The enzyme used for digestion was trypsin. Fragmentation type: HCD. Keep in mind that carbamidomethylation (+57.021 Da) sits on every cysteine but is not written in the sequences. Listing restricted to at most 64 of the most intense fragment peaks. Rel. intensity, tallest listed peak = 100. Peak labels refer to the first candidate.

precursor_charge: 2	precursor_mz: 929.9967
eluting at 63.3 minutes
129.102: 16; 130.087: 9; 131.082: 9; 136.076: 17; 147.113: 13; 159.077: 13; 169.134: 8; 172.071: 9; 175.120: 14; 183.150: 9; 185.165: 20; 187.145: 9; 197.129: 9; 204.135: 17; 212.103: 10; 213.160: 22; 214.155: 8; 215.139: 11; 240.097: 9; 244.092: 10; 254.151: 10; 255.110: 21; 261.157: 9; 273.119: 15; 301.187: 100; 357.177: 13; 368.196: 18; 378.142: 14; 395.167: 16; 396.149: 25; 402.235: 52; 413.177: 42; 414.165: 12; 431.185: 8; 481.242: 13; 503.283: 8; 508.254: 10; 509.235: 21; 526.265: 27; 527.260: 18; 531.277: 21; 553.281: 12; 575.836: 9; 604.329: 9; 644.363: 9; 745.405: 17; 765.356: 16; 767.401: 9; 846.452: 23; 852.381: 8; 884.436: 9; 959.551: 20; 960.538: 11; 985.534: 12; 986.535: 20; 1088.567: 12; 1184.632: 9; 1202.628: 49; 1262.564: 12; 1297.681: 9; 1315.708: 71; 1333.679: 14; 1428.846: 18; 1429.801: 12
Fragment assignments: y1 +K 147.113, y2 +G 204.135, y3 +P 301.187, y4 +T 402.235, y5 +E 531.277, y6 +L 644.363, y7 +T 745.405, y8 +T 846.452, y9 +L 959.551, y11 +NE 1202.628, y12 +I 1315.708, b2 +SA 159.077, b3 +N 273.119, b5 +GT 431.185, y1-H2O 129.102, y1-NH3 130.087, y11-H2O 1184.632, b3-H2O 255.110, b5-H2O 413.177, b5-NH3 414.165, b6-H2O 526.265, a2 131.082, internal-NG 172.071, internal-TI-CO 187.145, internal-TI-H2O 197.129, internal-TI 215.139, internal-NE 244.092, internal-INE 357.177
Call: SANGTIINELTTLETPGK
How sure: 0.99
Mods: none
Mass error: +5.6 ppm
Cleavages seen: 14 of 17
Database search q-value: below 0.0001
Stretches of unproven order: S1-A2, G4-T5, N8-E9